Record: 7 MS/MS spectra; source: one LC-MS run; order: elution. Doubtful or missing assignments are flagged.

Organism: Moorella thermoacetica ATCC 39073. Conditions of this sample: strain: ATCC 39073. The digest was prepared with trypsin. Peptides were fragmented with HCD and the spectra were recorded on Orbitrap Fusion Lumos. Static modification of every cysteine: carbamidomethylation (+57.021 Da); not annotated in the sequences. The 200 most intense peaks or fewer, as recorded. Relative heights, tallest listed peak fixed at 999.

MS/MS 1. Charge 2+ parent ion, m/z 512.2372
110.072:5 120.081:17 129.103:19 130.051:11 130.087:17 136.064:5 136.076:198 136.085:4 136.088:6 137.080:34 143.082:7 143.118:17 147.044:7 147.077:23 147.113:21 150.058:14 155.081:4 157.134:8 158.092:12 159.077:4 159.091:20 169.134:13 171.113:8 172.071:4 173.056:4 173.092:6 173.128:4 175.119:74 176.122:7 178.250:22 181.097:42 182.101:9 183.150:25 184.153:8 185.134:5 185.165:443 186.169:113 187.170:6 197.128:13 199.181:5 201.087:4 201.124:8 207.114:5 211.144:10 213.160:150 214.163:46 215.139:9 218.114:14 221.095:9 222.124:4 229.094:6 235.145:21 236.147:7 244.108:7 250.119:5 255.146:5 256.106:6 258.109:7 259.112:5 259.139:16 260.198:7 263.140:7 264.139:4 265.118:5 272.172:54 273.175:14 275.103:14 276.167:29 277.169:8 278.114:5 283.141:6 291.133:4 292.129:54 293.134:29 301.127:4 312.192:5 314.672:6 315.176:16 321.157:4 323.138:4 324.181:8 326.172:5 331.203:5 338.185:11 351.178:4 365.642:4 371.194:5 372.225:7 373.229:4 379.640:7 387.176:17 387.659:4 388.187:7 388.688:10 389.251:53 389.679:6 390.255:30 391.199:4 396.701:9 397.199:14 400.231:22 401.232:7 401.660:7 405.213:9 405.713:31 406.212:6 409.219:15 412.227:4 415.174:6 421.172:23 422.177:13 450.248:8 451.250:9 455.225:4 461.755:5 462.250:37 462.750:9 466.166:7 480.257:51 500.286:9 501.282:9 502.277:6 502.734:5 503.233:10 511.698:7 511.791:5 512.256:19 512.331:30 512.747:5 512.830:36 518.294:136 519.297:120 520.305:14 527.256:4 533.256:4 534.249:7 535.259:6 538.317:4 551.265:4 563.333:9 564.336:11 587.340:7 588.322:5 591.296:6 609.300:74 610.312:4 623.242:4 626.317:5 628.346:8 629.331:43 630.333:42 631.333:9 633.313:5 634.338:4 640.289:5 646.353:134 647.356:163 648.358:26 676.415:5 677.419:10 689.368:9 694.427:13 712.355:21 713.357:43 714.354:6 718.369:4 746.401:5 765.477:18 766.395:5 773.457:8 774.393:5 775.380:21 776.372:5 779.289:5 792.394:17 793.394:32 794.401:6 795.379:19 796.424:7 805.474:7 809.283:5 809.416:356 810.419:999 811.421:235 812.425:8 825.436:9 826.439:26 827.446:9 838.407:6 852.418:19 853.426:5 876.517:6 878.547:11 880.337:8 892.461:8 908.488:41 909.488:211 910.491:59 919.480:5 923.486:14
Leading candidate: GGGGWEAAYR
Estimated confidence: strong, 90%
Assignments: {"136.076": "Y immonium", "137.080": "Y immonium isotope", "158.092": "y1-17", "159.091": "W immonium", "172.071": "b3", "175.119": "y1", "176.122": "y1 isotope", "229.094": "b4", "321.157": "y2-17", "338.185": "y2", "387.176": "a5", "389.679": "y6-17^2", "409.219": "y3", "415.174": "b5", "462.250": "y4-18", "480.257": "y4", "503.233": "parent-18^2", "609.300": "y5", "795.379": "y6"}

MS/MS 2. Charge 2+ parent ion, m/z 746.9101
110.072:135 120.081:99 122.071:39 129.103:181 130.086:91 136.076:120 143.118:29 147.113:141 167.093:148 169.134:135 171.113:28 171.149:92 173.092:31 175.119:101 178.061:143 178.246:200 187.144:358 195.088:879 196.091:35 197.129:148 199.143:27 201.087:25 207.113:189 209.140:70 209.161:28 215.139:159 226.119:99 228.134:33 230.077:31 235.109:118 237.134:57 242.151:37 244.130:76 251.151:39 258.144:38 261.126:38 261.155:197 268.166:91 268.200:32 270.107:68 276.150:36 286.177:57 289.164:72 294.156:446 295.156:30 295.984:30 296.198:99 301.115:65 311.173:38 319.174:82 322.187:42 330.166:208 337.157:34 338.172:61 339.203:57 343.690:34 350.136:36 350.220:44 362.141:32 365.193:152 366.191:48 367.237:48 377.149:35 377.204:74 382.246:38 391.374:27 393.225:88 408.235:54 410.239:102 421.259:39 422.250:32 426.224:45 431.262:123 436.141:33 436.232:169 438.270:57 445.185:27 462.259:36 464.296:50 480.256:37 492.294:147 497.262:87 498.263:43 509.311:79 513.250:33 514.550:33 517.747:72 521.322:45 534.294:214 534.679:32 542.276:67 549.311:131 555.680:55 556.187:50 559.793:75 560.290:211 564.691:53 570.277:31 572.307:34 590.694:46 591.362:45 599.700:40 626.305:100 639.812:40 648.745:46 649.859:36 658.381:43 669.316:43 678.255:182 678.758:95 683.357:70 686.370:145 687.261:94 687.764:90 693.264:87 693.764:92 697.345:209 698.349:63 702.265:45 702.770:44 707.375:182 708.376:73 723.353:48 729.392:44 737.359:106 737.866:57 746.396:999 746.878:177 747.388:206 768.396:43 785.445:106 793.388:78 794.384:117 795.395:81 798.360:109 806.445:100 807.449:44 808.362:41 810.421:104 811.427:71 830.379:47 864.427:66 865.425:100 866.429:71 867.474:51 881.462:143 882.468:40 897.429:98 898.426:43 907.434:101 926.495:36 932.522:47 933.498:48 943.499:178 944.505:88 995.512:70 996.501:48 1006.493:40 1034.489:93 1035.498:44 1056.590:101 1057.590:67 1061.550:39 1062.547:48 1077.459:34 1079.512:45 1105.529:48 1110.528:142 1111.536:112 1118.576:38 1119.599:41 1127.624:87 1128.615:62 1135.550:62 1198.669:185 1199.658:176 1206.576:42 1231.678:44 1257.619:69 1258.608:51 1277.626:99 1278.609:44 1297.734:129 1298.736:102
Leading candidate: GHVAALHVFEGLNK as its M+1 isotope
Estimated confidence: very strong, 99%
Assignments: {"110.072": "H immonium", "120.081": "F immonium", "129.103": "y1-18", "130.086": "y1-17", "147.113": "y1", "167.093": "a2", "195.088": "b2", "196.091": "b2 isotope", "242.151": "internal-VAA", "244.130": "y2-17", "261.155": "y2", "276.150": "b3-18", "294.156": "b3", "295.156": "b3 isotope", "322.187": "internal-ALH", "343.690": "b7^2", "350.220": "internal-LHV", "365.193": "b4", "393.225": "b8^2", "408.235": "a5", "421.259": "internal-ALHV", "431.262": "y4", "436.232": "b5", "513.250": "internal-HVFE", "521.322": "a6", "549.311": "b6", "559.793": "b11^2", "560.290": "b11^2 isotope", "658.381": "a7", "686.370": "b7", "707.375": "y6", "708.376": "y6 isotope", "785.445": "b8", "806.445": "y7", "807.449": "y7 isotope", "932.522": "b9", "943.499": "y8", "944.505": "y8 isotope", "1056.590": "y9", "1057.590": "y9 isotope", "1061.550": "b10", "1062.547": "b10 isotope", "1118.576": "b11", "1127.624": "y10", "1198.669": "y11", "1231.678": "b12", "1297.734": "y12", "1298.736": "y12 isotope"}

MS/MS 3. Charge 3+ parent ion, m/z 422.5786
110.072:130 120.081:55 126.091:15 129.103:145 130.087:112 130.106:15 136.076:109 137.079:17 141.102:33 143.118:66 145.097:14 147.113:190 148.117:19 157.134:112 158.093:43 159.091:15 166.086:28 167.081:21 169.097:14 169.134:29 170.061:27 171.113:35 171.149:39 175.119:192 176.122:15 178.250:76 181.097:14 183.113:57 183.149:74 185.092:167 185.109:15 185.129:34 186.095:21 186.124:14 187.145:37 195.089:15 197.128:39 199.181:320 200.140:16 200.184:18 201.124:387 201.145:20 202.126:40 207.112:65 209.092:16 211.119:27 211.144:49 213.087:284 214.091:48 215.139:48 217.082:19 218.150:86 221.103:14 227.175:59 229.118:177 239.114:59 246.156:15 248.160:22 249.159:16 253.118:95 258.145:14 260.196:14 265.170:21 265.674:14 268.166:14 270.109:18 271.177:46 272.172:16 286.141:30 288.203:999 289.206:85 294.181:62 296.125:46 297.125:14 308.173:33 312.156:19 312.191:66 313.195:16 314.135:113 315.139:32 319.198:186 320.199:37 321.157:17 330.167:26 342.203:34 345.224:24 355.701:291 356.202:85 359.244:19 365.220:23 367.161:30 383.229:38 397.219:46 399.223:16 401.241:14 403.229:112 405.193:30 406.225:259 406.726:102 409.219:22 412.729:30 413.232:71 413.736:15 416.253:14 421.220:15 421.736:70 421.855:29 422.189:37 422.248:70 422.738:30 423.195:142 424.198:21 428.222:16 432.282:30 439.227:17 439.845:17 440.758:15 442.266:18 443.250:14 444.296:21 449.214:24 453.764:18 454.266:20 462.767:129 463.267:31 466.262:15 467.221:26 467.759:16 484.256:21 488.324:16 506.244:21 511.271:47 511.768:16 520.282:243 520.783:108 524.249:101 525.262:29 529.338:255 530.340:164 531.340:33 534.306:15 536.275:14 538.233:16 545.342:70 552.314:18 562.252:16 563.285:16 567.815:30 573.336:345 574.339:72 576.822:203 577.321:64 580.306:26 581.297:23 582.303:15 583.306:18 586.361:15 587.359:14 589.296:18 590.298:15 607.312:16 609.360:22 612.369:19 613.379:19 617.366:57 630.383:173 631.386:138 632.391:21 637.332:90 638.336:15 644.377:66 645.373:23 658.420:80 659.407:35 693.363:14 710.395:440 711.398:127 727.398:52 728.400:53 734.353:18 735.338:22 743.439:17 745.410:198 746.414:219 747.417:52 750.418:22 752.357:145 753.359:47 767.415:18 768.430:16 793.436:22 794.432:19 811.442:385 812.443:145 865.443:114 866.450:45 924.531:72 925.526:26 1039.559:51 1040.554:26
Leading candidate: ILDLTHK[Acetyl]DLR
Estimated confidence: strong, 90%
Assignments: {"110.072": "H immonium", "126.091": "K(ac)-17 immonium", "143.118": "K(ac) immonium", "158.093": "y1-17", "175.119": "y1", "176.122": "y1 isotope", "187.145": "internal-LT-28", "197.128": "internal-LT-18", "199.181": "a2", "200.184": "a2 isotope", "201.124": "internal-LD-28", "202.126": "internal-LD-28 isotope", "211.119": "internal-TH-28", "215.139": "internal-LT", "221.103": "internal-TH-18", "227.175": "b2", "229.118": "internal-LD", "239.114": "internal-TH", "258.145": "internal-K[Acetyl]D-28", "271.177": "y2-17", "286.141": "internal-K[Acetyl]D", "288.203": "y2", "289.206": "y2 isotope", "308.173": "internal-HK[Acetyl]", "312.156": "internal-DLT-18", "330.167": "internal-DLT", "342.203": "b3", "355.701": "y5^2", "356.202": "y5^2 isotope", "397.219": "y6-18^2", "399.223": "internal-K[Acetyl]DL", "403.229": "y3", "406.225": "y6^2", "406.726": "y6^2 isotope", "409.219": "internal-THK[Acetyl]", "443.250": "internal-LDLT", "453.764": "y7-18^2", "454.266": "y7-18^2 isotope", "462.767": "y7^2", "463.267": "y7^2 isotope", "511.271": "y8-18^2", "520.282": "y8^2", "520.783": "y8^2 isotope", "524.249": "internal-THK[Acetyl]D", "567.815": "y9-18^2", "573.336": "y4", "574.339": "y4 isotope", "576.822": "y9^2", "577.321": "y9^2 isotope", "693.363": "y5-17", "710.395": "y5", "711.398": "y5 isotope", "793.436": "y6-18", "811.442": "y6", "812.443": "y6 isotope", "924.531": "y7", "925.526": "y7 isotope", "1039.559": "y8", "1040.554": "y8 isotope"}

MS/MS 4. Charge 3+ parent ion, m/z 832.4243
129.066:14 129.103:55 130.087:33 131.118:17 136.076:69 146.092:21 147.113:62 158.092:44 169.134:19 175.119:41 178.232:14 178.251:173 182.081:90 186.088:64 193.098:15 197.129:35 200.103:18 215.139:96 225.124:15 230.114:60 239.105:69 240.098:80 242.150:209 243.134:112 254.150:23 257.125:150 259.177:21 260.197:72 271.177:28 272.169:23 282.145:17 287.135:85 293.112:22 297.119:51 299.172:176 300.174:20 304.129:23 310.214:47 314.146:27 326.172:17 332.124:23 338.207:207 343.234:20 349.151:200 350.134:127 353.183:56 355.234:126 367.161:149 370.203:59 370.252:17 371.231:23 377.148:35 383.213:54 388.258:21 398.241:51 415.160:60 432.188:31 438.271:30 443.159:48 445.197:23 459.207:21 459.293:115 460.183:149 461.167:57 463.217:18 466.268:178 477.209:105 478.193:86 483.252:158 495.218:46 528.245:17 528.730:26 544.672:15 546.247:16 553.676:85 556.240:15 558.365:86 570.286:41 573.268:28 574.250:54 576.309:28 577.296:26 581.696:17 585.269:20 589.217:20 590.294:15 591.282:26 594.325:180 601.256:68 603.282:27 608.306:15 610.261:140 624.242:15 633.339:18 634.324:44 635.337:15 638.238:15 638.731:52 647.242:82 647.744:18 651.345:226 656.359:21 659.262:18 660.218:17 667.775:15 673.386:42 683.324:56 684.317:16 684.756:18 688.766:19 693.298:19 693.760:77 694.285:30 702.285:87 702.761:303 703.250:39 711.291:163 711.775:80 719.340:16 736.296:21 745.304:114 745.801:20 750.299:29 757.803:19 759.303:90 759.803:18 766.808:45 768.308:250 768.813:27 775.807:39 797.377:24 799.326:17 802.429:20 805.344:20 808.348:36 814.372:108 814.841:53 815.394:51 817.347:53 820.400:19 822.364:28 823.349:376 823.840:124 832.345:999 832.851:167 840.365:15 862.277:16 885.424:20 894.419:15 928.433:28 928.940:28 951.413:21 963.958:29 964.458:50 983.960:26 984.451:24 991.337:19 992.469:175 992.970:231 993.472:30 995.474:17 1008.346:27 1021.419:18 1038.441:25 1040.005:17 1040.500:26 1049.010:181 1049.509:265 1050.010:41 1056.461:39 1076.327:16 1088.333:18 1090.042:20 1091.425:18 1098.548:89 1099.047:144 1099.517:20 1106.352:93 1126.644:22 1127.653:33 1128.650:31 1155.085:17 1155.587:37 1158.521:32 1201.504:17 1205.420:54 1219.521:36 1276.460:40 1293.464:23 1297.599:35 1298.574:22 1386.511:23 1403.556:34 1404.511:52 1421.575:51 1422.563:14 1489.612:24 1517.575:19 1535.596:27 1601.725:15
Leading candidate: NALVIGASESVRPAFSPDANDAHR as its M+1 isotope
Estimated confidence: strong, 90%
Assignments: {"158.092": "a2", "175.119": "y1", "186.088": "b2", "271.177": "a3", "282.145": "b3-17", "299.172": "b3", "300.174": "b3 isotope", "383.213": "y3", "398.241": "b4", "683.324": "y6", "820.400": "y15^2", "928.433": "y17^2", "928.940": "y17^2 isotope", "963.958": "y18^2", "964.458": "y18^2 isotope", "983.960": "y19-17^2", "992.469": "y19^2", "992.970": "y19^2 isotope", "993.472": "y19^2 2nd isotope", "1040.005": "y20-18^2", "1040.500": "y20-17^2", "1049.010": "y20^2", "1049.509": "y20^2 isotope", "1050.010": "y20^2 2nd isotope", "1090.042": "y21-17^2", "1098.548": "y21^2", "1099.047": "y21^2 isotope", "1155.085": "y22^2", "1155.587": "y22^2 isotope", "1297.599": "y12"}

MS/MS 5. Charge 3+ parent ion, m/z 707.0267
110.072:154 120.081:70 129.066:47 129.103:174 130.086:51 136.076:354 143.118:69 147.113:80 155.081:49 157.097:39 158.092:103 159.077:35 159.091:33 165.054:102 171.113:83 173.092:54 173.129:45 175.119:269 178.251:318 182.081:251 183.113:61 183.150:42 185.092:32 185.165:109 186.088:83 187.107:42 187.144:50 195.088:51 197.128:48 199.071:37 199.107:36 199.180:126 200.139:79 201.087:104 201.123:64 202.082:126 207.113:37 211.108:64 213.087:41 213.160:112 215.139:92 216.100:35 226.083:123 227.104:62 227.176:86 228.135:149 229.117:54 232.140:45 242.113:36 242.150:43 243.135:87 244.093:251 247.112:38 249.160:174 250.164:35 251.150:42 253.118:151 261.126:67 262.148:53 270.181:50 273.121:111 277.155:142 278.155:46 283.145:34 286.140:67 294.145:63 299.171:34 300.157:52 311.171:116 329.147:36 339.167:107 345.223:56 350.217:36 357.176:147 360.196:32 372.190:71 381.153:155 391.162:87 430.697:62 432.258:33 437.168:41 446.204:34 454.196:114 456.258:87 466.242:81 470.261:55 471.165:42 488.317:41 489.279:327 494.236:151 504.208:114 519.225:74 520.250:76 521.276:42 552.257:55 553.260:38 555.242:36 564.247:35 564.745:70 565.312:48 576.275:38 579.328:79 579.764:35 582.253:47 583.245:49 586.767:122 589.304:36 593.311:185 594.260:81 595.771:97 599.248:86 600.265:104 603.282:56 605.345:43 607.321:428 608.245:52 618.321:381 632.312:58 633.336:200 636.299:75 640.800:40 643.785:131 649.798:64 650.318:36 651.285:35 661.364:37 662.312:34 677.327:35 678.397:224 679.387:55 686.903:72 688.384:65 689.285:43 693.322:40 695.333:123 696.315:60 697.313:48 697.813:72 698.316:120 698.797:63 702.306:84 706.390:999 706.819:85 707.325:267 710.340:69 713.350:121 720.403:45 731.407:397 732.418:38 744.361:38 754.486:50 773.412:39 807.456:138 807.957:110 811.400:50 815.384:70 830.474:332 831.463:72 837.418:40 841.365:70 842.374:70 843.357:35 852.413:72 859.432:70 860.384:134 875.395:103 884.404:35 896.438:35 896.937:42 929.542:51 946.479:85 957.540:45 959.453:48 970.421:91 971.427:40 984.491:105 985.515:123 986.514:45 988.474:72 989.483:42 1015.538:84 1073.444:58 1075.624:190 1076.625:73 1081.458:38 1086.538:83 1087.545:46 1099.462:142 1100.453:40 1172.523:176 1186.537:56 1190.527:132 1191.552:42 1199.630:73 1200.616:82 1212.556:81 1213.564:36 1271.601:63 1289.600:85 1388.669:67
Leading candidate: LPDHGLPEEDSVVLEGVTGR
Estimated confidence: very strong, 99%
Assignments: {"110.072": "H immonium", "158.092": "y1-17", "175.119": "y1", "183.150": "a2", "232.140": "y2", "286.140": "internal-EGV", "300.157": "internal-LEG", "432.258": "y4", "489.279": "y5", "520.250": "b5", "552.257": "b10^2", "586.767": "b11-18^2", "595.771": "b11^2", "605.345": "a6", "618.321": "y6", "633.336": "b6", "636.299": "b12-18^2", "731.407": "y7", "830.474": "y8", "859.432": "b8", "929.542": "y9", "988.474": "b9", "989.483": "b9 isotope", "1172.523": "b11-18", "1190.527": "b11", "1271.601": "b12-18", "1289.600": "b12", "1388.669": "b13"}

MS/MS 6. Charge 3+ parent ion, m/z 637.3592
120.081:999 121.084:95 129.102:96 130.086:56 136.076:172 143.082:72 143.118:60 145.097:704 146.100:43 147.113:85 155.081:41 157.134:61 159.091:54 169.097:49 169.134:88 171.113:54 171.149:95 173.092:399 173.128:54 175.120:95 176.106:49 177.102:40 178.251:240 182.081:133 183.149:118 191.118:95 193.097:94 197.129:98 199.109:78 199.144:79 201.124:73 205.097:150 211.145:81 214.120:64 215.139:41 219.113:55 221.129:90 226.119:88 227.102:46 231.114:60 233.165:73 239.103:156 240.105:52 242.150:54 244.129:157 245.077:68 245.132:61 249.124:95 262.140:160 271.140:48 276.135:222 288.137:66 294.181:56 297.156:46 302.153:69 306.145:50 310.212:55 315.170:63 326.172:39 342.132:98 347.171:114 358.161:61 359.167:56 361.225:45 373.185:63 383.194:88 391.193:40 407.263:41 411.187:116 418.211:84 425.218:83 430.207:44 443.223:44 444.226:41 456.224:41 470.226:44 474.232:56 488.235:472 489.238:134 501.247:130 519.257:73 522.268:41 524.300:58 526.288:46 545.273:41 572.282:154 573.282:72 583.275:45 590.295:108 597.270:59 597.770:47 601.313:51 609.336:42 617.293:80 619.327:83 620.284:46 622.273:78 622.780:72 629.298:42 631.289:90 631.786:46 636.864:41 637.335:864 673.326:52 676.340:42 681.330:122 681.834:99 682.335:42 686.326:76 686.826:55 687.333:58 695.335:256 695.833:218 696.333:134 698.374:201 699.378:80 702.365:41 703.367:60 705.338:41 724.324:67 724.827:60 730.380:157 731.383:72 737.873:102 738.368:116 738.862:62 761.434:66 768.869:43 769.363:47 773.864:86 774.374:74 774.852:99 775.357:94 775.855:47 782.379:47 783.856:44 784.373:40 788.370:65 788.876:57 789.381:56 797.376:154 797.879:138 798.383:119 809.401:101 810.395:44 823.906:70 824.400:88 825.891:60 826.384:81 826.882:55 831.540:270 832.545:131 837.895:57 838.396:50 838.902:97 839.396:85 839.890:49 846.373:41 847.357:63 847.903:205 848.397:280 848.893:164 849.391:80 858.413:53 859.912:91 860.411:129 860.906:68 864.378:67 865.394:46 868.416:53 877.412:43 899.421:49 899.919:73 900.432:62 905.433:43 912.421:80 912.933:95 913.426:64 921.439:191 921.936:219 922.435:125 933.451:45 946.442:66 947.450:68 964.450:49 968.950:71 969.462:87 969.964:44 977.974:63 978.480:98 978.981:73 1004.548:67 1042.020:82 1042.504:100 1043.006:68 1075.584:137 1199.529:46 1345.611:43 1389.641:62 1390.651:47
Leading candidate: IPADYGIM[Oxidation]SIPTLILFK as its M+2 isotope
Estimated confidence: moderate, 70%
Assignments: {"120.081": "F immonium", "121.084": "F immonium isotope", "129.102": "y1-18", "130.086": "y1-17", "136.076": "Y immonium", "147.113": "y1", "183.149": "a2", "211.145": "b2", "294.181": "y2", "407.263": "y3", "617.293": "b6", "730.380": "b7", "731.383": "b7 isotope", "831.540": "y7", "832.545": "y7 isotope", "877.412": "b8", "946.442": "b9-18", "947.450": "b9-18 isotope", "964.450": "b9"}

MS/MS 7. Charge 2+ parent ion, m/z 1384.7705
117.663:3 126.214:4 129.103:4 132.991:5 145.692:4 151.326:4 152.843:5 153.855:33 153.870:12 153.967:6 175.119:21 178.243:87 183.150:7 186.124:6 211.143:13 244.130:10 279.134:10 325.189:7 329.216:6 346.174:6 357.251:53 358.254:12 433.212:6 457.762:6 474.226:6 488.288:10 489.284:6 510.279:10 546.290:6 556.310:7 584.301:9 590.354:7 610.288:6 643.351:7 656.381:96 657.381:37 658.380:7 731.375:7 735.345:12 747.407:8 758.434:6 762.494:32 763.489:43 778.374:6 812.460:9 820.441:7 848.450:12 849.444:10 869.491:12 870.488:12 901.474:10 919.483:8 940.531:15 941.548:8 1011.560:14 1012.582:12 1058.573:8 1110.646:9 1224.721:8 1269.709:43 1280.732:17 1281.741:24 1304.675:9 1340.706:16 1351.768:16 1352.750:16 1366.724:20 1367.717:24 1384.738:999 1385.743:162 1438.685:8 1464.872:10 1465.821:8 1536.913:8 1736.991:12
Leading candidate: TAAITGSFVALAEALAGLVAAGGVPAMPLK as its M+1 isotope
Estimated confidence: strong, 90%
Assignments: {"129.103": "y1-18", "244.130": "b3", "325.189": "internal-GVPA", "357.251": "y3", "358.254": "y3 isotope", "488.288": "y4", "584.301": "b7-18", "656.381": "y6", "657.381": "y6 isotope", "658.380": "y6 2nd isotope", "731.375": "b8-18", "812.460": "y8", "848.450": "b9", "869.491": "y9", "870.488": "y9 isotope", "901.474": "b10-18", "919.483": "b10", "940.531": "y10", "1011.560": "y11", "1110.646": "y12", "1280.732": "y14", "1281.741": "y14 isotope", "1351.768": "y15", "1464.872": "y16"}